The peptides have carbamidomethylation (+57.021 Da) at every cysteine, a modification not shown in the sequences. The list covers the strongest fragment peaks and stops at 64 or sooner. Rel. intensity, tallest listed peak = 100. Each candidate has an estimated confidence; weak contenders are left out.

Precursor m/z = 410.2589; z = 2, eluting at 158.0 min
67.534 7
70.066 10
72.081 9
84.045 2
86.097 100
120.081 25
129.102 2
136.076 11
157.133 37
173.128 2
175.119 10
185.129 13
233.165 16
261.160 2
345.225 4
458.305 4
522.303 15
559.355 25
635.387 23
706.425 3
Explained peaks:
ion	m/z
y1+ +R	175.119
y3+ +LG	345.225
y4+ +I	458.305
y5+ +T	559.355
y6+ +F	706.425
b2+ +LF	261.160
a2+	233.165
L/I immonium	86.097
F immonium	120.081
Candidates: {"LFTILGR": "high, 95%"}
Calculated monoisotopic mass: 818.5014 Da
Intensity explained: 59%
Bond coverage: 5 of 6

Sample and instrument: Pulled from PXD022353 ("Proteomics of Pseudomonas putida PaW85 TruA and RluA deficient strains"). Biological source: Pseudomonas putida KT2440. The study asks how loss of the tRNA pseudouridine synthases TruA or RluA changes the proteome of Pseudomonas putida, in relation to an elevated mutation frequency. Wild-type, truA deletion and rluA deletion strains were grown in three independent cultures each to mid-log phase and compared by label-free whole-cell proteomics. Proteolytic enzyme: trypsin. The experiment used LTQ Orbitrap XL as its mass spectrometer.